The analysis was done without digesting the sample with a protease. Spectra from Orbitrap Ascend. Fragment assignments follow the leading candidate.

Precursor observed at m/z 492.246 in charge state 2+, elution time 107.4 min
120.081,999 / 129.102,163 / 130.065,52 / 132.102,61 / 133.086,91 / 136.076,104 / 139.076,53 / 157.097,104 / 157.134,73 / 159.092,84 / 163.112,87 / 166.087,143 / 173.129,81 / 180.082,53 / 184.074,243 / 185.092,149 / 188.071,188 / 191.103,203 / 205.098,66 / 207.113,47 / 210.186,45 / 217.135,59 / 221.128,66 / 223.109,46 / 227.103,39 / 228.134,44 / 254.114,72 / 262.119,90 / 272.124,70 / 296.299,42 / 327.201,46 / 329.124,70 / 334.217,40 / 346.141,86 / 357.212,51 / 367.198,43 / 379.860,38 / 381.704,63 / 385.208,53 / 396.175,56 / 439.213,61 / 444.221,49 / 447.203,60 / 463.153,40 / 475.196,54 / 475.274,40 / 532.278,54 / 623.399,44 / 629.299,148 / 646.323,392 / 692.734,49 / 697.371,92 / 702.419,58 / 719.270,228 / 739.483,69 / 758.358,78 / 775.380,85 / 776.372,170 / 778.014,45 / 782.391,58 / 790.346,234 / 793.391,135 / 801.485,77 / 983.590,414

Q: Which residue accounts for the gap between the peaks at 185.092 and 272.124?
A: The step is 87.032; serine (S) has residue mass 87.032 and matches it.

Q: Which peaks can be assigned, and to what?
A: 120.081: Imm-F; 157.097: a2+; 185.092: b2+; 191.103: y2+; 254.114: b3-H2O+; 272.124: b3+; 357.212: a4+; 367.198: b4-H2O+; 385.208: b4+; 532.278: b5+; 629.299: b6-NH3+; 646.323: b6+; 775.380: b7-H2O+; 776.372: b7-NH3+; 793.391: b7+

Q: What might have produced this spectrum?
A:
* SPSIFNFTA, 0.99

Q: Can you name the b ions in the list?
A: b2, b3, b4, b5, b6 and b7.

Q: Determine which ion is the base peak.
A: m/z 120.081 is due to Imm-F, that is, the immonium ion of phenylalanine.

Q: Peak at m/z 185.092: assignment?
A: m/z 185.092 represents b2+, namely the first 2 residues (SP), charge 1+.